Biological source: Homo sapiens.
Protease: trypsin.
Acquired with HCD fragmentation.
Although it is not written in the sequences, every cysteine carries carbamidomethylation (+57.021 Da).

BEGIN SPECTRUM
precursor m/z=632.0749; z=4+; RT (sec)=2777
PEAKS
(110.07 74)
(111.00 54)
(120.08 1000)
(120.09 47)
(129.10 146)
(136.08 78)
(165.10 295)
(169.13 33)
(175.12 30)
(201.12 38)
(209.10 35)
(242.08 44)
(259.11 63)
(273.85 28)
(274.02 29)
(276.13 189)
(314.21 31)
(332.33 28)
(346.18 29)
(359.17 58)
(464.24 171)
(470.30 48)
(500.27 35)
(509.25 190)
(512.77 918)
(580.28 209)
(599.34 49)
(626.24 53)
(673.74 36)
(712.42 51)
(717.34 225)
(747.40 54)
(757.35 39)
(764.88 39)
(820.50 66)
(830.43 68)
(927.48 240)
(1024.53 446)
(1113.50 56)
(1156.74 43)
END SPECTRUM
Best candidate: FQDGDNILEKEVLPPIHAYGNR
Confidence: fairly high
Calculated monoisotopic mass: 2524.2710 Da | Precursor error: -0.2 ppm | Matched intensity: 76% | Organism: Homo sapiens | Order not shown by the fragments: F1-Q2, D3-L13, G20-N21
Fragment annotation: 110.07 = immonium H; 120.08 = immonium F; 136.08 = immonium Y; 175.12 = y1+; 209.10 = internal HA; 259.11 = b2-NH3+; 276.13 = b2+; 346.18 = y3+; 359.17 = y6++; 464.24 = y8++; 470.30 = internal KEVL; 509.25 = y4+; 512.77 = y9++; 580.28 = y5+; 717.34 = y6+; 830.43 = y7+; 927.48 = y8+; 1024.53 = y9+